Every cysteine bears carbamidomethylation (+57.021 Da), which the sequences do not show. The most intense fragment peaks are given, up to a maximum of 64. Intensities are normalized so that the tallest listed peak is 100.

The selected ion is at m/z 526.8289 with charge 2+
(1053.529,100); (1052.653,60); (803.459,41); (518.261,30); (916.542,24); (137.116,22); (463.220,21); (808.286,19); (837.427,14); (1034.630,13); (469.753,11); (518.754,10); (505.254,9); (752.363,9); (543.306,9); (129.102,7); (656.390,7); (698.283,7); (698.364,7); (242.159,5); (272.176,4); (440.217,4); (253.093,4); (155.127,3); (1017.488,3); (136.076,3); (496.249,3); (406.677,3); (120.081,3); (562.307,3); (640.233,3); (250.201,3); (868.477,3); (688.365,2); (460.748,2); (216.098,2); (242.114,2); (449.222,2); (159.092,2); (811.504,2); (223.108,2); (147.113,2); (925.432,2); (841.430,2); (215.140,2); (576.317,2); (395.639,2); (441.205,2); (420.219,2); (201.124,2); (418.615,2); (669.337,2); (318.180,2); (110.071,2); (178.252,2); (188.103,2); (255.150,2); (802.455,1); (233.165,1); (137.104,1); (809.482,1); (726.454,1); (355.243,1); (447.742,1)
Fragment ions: {"120.081": "immonium F", "137.116": "y1-H2O", "155.127": "y1", "242.159": "y2", "250.201": "b2", "355.243": "y3", "543.306": "y5", "656.390": "y6", "803.459": "y7", "811.504": "b7", "916.542": "y8", "1052.653": "parent"}
Possible sequences:
- K[+8.0142]LFIGMISK[+8.0142] (prob. 99%)
Mass error: -0.2 ppm
Intensity explained: 35%
Bond coverage: 7 of 8
Protein: CUGBP Elav-like family member 1 (CELF1, Q92879)
Residues the ladder does not order: G5-M6

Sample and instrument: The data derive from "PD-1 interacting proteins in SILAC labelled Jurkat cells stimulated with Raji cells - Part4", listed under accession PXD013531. Sample origin: Homo sapiens. Conditions of this sample: strain: Jurkat T cells with heavy-labelled Raji B cells; material: PD-1-OST affinity-purified complexes from cell lysate; extract: Strep-Tactin affinity purification. The proteins were cleaved with trypsin. Spectra were acquired on Orbitrap Fusion Lumos. Fragments with a clear isotope pattern were recalculated as singly charged ions.